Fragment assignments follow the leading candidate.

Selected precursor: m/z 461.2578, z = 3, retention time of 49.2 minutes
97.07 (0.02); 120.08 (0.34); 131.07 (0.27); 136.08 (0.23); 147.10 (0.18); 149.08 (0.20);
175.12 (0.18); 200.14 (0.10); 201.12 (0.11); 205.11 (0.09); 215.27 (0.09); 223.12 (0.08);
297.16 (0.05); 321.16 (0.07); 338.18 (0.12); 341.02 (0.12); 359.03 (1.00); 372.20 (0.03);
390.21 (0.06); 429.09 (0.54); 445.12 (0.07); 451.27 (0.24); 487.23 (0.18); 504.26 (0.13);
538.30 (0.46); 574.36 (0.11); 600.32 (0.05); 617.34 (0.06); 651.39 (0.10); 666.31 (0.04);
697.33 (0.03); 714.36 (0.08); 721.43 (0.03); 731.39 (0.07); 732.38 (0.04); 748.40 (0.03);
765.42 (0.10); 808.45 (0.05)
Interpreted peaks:
175.12: y1
338.18: y2
451.27: y3
538.30: y4
651.39: y5
765.42: y6
390.21: b3
504.26: b4
617.34: b5
731.39: b6
321.16: y2-NH3
748.40: y6-NH3
487.23: b4-NH3
600.32: b5-NH3
714.36: b6-NH3
201.12: int. IS
120.08: immonium F
136.08: immonium Y
Leading candidate: KFNNLNISLYR
Certainty: very strong, 99%
Elemental formula: C63H100N18O17
Theoretical neutral mass: 1380.7514 Da
Share of listed intensity explained: 45%
Precursor neutral mass: 1380.752 Da
Order not shown by the fragments: K1-N3

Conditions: The sample was taken from Plasmodium falciparum 3D7. The sample: strain: 3D7. The proteins had been digested by trypsin. Instrument: Q Exactive HF-X (fragmentation by HCD).